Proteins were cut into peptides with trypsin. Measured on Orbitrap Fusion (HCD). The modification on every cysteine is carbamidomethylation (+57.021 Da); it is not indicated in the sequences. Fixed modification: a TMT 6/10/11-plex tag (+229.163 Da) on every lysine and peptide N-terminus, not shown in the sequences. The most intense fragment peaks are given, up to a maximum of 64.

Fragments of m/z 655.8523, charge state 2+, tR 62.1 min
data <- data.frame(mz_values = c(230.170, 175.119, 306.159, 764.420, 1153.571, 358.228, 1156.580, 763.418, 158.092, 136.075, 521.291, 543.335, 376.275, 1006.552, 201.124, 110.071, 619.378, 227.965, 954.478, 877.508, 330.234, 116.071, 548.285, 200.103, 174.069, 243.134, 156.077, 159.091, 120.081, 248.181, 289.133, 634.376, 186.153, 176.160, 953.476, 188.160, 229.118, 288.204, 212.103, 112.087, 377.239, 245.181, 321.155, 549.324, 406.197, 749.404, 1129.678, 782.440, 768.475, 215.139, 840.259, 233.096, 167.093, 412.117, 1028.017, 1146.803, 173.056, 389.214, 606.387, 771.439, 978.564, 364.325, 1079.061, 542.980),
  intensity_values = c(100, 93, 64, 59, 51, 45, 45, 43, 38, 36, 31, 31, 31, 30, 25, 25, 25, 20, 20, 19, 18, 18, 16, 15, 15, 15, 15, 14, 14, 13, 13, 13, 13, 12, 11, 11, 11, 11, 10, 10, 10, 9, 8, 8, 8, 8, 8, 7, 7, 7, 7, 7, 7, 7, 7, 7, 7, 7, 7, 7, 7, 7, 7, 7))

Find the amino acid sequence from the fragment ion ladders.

The precursor ion at m/z 655.8523 carries charge 2+, so its neutral mass is 1309.690 Da.

Reading the y ions from the C-terminus, with water plus a proton (19.018) as the start:
y1 175.119: +156.101 = R
y2 306.159: +131.040 = M
y4 548.285: +242.126 = a mass that would fit E + L/I
y ion 953.476: +405.191 = an open gap
What is left from the last y ion to MH+: 357.22 = Q with the terminal +229.16

The b ladder begins at 1.007 (a proton) and is read from the N-terminus:
b1 358.228: +357.221 = Q with the terminal +229.16
b2 521.291: +163.063 = Y
b3 634.376: +113.085 = L/I
b4 763.418: +129.042 = E

From these steps alone: QYLE[242.126 Da]MR. Leu and Ile weigh the same, so both are written L.

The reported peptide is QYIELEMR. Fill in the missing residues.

242.126 Da is LE, whose residues add up to 242.127.
Total: 1309.690 Da calculated, 1309.690 Da from the precursor.

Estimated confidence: 0.99
Ion assignments:
m/z 230.170: whole tag
m/z 175.119: y1
m/z 306.159: y2
m/z 358.228: b1
m/z 763.418: b4
m/z 158.092: y1-17
m/z 136.075: imm. Y
m/z 521.291: b2
m/z 330.234: a1
m/z 548.285: y4
m/z 289.133: y2-17
m/z 634.376: b3
m/z 953.476: y7
m/z 112.087: imm. R-17
m/z 406.197: int(YIE)